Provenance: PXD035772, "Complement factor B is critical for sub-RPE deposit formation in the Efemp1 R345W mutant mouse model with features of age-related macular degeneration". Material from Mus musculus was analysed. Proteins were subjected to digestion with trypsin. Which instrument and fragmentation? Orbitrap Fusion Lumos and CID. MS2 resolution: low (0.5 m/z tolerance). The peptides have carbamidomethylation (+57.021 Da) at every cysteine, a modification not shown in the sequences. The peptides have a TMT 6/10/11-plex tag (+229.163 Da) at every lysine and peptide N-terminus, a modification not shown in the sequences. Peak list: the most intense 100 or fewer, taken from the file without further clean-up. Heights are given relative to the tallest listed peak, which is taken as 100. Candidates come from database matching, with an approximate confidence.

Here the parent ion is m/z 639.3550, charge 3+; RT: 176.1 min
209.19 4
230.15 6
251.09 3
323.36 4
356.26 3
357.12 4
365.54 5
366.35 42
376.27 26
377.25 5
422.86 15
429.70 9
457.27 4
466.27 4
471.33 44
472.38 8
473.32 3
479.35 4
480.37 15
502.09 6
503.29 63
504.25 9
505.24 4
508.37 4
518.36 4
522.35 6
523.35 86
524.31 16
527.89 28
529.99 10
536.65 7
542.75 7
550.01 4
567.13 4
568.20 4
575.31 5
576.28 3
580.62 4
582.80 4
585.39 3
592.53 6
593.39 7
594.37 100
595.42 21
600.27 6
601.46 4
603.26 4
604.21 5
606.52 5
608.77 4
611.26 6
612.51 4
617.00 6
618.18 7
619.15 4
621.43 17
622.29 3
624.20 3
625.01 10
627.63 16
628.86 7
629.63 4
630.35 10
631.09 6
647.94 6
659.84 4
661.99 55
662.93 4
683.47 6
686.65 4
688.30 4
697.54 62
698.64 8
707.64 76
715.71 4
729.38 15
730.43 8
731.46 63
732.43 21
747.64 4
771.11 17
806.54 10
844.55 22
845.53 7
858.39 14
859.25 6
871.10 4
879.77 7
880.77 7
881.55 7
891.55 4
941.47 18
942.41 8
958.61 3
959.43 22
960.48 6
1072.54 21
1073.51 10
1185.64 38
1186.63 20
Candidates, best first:
1) GTDPEETILHAFK	99%
PTMs: only the fixed ones
Precursor mass error: -1.3 ppm
Bonds covered: 10 of 12
From protein: Myosin regulatory light chain 10 (Myl10, Q62082)
Residues whose order the peaks leave open: G1-D3
Explained peaks:
| m/z | ion |
|---|---|
| 366.35 | y4++ |
| 376.27 | y1 |
| 377.25 | y1 M+1 |
| 422.86 | y5++ |
| 429.70 | b6++ |
| 471.33 | b7-H2O++ |
| 479.35 | y6++ |
| 480.37 | b7++ |
| 503.29 | b3 |
| 504.25 | b3 M+1 |
| 523.35 | y2 |
| 524.31 | y2 M+1 |
| 527.89 | b8-H2O++ |
| 529.99 | y7++ |
| 594.37 | y3 |
| 595.42 | y3 M+1 |
| 600.27 | b4 |
| 661.99 | b10++ |
| 697.54 | b11++ |
| 707.64 | y10++ |
| 729.38 | b5 |
| 730.43 | b5 M+1 |
| 731.46 | y4 |
| 732.43 | y4 M+1 |
| 771.11 | b12++ |
| 806.54 | y12-H2O++ |
| 844.55 | y5 |
| 845.53 | y5 M+1 |
| 858.39 | b6 |
| 859.25 | b6 M+1 |
| 941.47 | b7-H2O |
| 942.41 | b7-H2O M+1 |
| 959.43 | b7 |
| 960.48 | b7 M+1 |
| 1072.54 | b8 |
| 1073.51 | b8 M+1 |
| 1185.64 | b9 |
| 1186.63 | b9 M+1 |